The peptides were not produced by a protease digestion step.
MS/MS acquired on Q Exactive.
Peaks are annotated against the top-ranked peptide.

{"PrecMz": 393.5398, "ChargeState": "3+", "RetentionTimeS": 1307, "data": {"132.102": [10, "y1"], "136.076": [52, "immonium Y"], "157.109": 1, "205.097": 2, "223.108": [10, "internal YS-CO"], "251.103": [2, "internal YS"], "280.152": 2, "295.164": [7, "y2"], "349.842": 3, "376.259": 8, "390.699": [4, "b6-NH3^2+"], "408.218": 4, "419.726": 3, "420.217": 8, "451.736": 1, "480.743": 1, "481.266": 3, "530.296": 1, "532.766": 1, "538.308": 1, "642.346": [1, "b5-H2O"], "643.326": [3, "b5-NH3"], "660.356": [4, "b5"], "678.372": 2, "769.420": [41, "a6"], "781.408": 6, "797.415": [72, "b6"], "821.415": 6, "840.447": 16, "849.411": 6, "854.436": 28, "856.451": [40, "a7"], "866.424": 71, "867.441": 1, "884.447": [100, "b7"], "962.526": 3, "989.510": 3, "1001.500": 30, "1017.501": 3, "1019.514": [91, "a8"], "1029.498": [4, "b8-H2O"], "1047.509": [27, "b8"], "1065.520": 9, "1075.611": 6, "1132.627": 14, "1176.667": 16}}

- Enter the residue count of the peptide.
  It has 9 residues.

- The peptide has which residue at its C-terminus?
  Leucine or isoleucine [L/I].

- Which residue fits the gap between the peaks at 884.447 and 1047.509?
  The distance between the peaks is 163.062, which fits the residue mass of tyrosine (Y), 163.063.

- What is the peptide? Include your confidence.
  1) RPRYSHSYL, 98%

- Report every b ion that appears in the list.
  b5, b6, b7 and b8.

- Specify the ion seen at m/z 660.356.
  Ion: b5. m/z: 660.356. Corresponds to the first 5 residues (RPRYS), charge 1+.

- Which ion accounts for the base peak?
  The ion b7 accounts for m/z 884.447: the first 7 residues (RPRYSHS), charge 1+.